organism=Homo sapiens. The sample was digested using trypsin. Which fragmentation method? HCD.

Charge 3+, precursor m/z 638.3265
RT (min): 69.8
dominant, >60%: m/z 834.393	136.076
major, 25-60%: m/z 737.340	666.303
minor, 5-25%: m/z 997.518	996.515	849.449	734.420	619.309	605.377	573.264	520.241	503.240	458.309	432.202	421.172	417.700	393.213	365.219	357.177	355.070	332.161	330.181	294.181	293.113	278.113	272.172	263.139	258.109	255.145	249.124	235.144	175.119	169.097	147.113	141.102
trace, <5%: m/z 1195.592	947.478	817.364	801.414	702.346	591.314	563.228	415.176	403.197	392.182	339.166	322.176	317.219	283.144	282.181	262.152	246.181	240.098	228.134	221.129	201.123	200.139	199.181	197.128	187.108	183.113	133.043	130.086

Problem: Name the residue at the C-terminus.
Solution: Arginine, i.e. R.

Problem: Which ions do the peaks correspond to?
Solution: 133.043 = immonium C(cam) | 136.076 = immonium Y | 141.102 = int. PA-28 | 169.097 = int. PA | 175.119 = y1 | 183.113 = int. VT-18 | 200.139 = int. QV-28 | 201.123 = int. VT | 221.129 = int. TF-28 | 228.134 = int. QV | 235.144 = a2 | 240.098 = int. EQ-18 | 249.124 = int. TF | 255.145 = y2-17 | 258.109 = int. EQ | 263.139 = b2 | 272.172 = y2 | 282.181 = int. LPA | 293.113 = int. YE | 332.161 = int. PAY | 339.166 = int. EQV-18 | 357.177 = int. EQV | 392.182 = b3 | 403.197 = int. PAYA | 415.176 = y3-17 | 417.700 = y7^2+ | 421.172 = int. YEQ | 432.202 = y3 | 503.240 = y4 | 520.241 = b4 | 563.228 = int. PAYAC[Carbamidomethyl] | 591.314 = a5 | 619.309 = b5 | 666.303 = y5 | 737.340 = y6 | 801.414 = b7-18 | 817.364 = y7-17 | 834.393 = y7 | 947.478 = y8 | 1195.592 = y10

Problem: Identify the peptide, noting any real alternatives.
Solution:
* VYEQVVTFLPAYAC[Carbamidomethyl]PR - confident

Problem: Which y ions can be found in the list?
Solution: y1, y2, y3, y4, y5, y6, y7, y8 and y10.

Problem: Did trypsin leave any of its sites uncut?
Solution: No site was missed.

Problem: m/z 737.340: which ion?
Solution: That's y6 at m/z 737.340, in other words the last 6 residues (AYACPR), charge 1+.

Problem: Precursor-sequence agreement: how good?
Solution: The calculated m/z is 638.3257, so the error is +1.2 ppm.